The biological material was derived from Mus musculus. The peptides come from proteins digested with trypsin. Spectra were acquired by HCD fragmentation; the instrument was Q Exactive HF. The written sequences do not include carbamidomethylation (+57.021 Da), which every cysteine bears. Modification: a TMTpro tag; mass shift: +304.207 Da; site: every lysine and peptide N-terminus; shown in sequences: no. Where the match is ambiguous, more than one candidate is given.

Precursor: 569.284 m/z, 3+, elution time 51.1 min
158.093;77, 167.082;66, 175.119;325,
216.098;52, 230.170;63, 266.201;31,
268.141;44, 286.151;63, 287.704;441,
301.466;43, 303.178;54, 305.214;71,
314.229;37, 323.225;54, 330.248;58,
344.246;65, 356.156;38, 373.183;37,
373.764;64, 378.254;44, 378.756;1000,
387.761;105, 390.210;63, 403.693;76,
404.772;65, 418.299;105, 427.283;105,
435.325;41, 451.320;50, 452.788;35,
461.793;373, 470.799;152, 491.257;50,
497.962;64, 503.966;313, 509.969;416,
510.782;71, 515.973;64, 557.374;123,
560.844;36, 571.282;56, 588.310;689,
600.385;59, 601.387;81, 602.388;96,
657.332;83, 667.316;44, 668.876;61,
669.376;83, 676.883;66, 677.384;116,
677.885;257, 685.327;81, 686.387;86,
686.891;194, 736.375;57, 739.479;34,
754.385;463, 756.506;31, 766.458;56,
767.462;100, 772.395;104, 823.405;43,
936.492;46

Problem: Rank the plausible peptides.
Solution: LRLS[Phospho]PS[Phospho]PTSQR (confident, 99%)

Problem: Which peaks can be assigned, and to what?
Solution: 378.756 = b4-H3PO4 2+; 588.310 = y5; 754.385 = y7-H3PO4; 287.704 = b2 2+; 175.119 = y1; 557.374 = b2-NH3; 418.299 = b1; 427.283 = b5-H3PO4 2+; 657.332 = y6-H3PO4; 158.093 = y1-NH3; 305.214 = whole tag; 510.782 = b6-H3PO4 2+; 344.246 = b3 2+; 390.210 = y3; 286.151 = y2-NH3; 571.282 = y5-NH3; 303.178 = y2; 216.098 = internal-SQ; 491.257 = y4; 373.183 = y3-NH3; 756.506 = b4-H3PO4